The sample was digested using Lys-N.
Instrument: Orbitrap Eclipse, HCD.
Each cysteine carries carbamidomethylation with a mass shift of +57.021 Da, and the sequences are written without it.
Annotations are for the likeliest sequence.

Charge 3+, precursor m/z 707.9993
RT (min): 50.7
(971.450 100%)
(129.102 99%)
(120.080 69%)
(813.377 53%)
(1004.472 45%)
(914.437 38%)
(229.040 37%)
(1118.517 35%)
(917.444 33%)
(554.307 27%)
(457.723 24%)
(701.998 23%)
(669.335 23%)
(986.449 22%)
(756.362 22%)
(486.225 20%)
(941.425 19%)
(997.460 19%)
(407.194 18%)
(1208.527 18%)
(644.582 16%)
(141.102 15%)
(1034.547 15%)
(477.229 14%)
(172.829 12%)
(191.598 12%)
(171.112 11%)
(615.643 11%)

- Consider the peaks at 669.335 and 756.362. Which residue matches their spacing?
  The gap equals 87.027 and corresponds to serine (S), which has a residue mass of 87.032.

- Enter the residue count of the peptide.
  Number of residues: 19.

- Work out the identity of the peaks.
  554.307 y4 | 669.335 y5 | 756.362 y6 | 813.377 y7 | 407.194 y7²⁺ | 914.437 y8 | 457.723 y8²⁺ | 971.450 y9 | 486.225 y9²⁺ | 1118.517 y10 | 997.460 y18²⁺ | 917.444 b8 | 1004.472 b9 | 477.229 y9-H2O²⁺ | 986.449 b9-H2O | 701.998 p-H2O³⁺ | 120.080 immonium F

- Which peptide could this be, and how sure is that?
  - KLSLCGEESFGTGSDHIRE (confident, 99%)

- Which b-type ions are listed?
  b8 and b9.

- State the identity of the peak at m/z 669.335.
  The peak at m/z 669.335 is assigned to y5, which represents the last 5 residues (DHIRE), charge 1+.

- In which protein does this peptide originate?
  Phosphoglucomutase-1 (PGM1, P36871), residues 370 to 388.

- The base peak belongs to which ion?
  The signal at m/z 971.450 is annotated y9: the last 9 residues (GTGSDHIRE), charge 1+.